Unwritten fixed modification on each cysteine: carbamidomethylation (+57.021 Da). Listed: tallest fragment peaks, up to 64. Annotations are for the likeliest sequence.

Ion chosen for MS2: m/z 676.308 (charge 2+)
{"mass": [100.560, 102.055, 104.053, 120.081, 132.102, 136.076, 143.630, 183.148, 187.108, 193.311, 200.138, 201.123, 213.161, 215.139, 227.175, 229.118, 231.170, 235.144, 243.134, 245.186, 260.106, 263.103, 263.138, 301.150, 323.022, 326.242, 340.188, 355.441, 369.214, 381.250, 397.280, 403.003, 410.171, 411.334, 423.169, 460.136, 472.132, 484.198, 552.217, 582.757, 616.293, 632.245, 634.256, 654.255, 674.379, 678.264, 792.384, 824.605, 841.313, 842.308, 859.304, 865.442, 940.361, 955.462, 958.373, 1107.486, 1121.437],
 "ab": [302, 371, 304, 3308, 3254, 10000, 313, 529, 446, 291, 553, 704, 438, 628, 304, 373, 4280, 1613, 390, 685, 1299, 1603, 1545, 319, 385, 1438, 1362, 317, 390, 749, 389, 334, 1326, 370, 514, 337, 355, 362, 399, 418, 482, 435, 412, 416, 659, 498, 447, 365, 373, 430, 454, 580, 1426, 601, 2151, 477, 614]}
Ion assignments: 132.102 = y1+; 231.170 = y2+; 263.103 = b2+; 410.171 = b3+; 859.304 = b7+; 958.373 = b8+; 1121.437 = b9+; 213.161 = y2-H2O+; 940.361 = b8-H2O+; 235.144 = internal-VY-CO; 260.106 = internal-CV; 263.138 = internal-VY; 423.169 = internal-CVY; 104.053 = imm(M); 120.081 = imm(F); 136.076 = imm(Y)
Top hit: FDFMGTCVYVL
Match confidence: 0.99
Elemental formula: C63H90N12O17S2
Theoretical neutral mass: 1350.5988 Da
Bonds covered: 6 of 10
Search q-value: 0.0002
Taxon: Homo sapiens
Measured neutral mass: 1350.601 Da
Peptide ends: one end was not made by the enzyme
Order not fixed by the main ion series: F1-D2, M4-C7

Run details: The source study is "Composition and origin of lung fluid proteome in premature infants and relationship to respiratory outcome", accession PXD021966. This sample is of Homo sapiens origin. Global proteomics of tracheal aspirate and plasma from intubated extremely premature infants with lung injury, to find the composition and origin of lung fluid proteins and candidate biomarkers of later respiratory outcome. This deposit contains tracheal aspirate and plasma runs from different infants. Sample conditions: material: tracheal aspirate; clinical group: intubated premature infant with lung injury. Protease used: trypsin. Instrument = Q Exactive; fragmentation = HCD.